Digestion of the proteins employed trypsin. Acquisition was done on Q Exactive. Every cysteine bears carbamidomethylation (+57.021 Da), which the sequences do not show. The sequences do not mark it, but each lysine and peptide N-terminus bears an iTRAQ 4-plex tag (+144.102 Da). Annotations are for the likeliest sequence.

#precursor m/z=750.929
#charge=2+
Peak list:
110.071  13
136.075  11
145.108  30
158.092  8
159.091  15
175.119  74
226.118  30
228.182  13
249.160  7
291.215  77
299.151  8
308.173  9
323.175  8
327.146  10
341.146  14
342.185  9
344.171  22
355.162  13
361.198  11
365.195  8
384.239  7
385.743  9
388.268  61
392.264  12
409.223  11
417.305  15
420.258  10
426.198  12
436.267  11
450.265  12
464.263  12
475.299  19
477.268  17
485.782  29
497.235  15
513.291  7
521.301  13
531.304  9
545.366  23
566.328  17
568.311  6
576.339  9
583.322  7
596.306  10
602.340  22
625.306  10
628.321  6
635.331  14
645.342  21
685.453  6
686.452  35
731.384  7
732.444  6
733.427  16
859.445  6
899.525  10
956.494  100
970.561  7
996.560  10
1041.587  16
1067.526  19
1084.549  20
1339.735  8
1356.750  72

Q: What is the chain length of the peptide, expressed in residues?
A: It has 10 residues.

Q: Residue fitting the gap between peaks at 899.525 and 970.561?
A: They sit 71.036 apart, and that matches alanine (A) (residue mass 71.037).

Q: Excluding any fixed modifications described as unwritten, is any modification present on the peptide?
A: No reportable modification.

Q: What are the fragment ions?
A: y1 +R at 175.119 | y2 +W at 361.198 | y4 +AV at 531.304 | y5 +A at 602.340 | y6 +E at 731.384 | y7 +Q at 859.445 | y8 +P at 956.494 | y9 +Q at 1084.549 | b1 +K at 417.305 | b2 +Q at 545.366 | b5 +PQE at 899.525 | b5 2+ at 450.265 | b6 +A at 970.561 | b6 2+ at 485.782 | b7 +A at 1041.587 | b7 2+ at 521.301 | y1-NH3 at 158.092 | y2-NH3 at 344.171 | y4-H2O at 513.291 | y9-NH3 at 1067.526 | b6-NH3 2+ at 477.268 | int(PQE) at 355.162 | int(PQEA) at 426.198 | int(PQEAA) at 497.235 | int(PQEAAV) at 596.306 | immonium W at 159.091 | tag ion at 145.108

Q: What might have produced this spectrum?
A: KQPQEAAVWR
Certainty: 99%
Not ruled out: -

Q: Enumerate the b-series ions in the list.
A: b1, b2, b5, b6 and b7.

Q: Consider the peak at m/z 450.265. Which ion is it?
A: What appears at m/z 450.265 is b5 2+, namely the first 5 residues (KQPQE), charge 2+.